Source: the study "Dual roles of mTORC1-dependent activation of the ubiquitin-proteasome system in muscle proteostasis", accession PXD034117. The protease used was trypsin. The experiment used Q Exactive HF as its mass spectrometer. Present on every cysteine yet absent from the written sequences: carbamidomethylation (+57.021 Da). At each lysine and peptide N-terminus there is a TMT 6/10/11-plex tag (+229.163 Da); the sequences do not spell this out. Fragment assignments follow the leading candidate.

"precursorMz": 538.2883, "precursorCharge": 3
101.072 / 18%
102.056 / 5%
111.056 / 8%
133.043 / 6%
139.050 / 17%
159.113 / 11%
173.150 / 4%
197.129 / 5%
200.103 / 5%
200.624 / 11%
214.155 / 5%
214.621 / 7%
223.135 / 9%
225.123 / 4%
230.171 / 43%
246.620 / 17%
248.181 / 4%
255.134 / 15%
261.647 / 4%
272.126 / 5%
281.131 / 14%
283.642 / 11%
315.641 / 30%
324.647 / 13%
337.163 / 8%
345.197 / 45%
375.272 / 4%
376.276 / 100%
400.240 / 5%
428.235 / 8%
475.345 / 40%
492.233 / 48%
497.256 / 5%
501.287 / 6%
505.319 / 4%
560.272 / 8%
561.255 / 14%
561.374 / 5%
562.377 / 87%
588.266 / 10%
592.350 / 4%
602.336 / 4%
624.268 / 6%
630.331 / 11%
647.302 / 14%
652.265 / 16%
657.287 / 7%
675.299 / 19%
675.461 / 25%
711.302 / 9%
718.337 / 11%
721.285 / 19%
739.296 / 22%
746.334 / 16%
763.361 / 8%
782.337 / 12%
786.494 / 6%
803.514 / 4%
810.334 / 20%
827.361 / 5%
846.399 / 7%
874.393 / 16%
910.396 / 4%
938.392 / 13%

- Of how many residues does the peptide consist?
  The peptide has 10 residues.

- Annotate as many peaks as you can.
  m/z 376.276: y1 +K
m/z 475.345: y2 +V
m/z 562.377: y3 +S
m/z 675.461: y4 +L
m/z 803.514: y5 +Q
m/z 345.197: b1 +D
m/z 492.233: b2 +M(ox)
m/z 652.265: b3 +C
m/z 739.296: b4 +S
m/z 810.334: b5 +A
m/z 938.392: b6 +Q
m/z 786.494: y5-NH3
m/z 428.235: b2-CH4SO
m/z 588.266: b3-CH4SO
m/z 675.299: b4-CH4SO
m/z 721.285: b4-H2O
m/z 746.334: b5-CH4SO
m/z 874.393: b6-CH4SO
m/z 624.268: a3
m/z 711.302: a4
m/z 782.337: a5
m/z 910.396: a6
m/z 200.103: AQ internal
m/z 101.072: immonium Q
m/z 133.043: immonium C(cam)
m/z 230.171: cleaved tag

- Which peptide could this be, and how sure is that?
  #1 DM(ox)CSAQLSVK [99%]

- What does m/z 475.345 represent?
  m/z 475.345 represents y2, namely the last 2 residues (VK), charge 1+.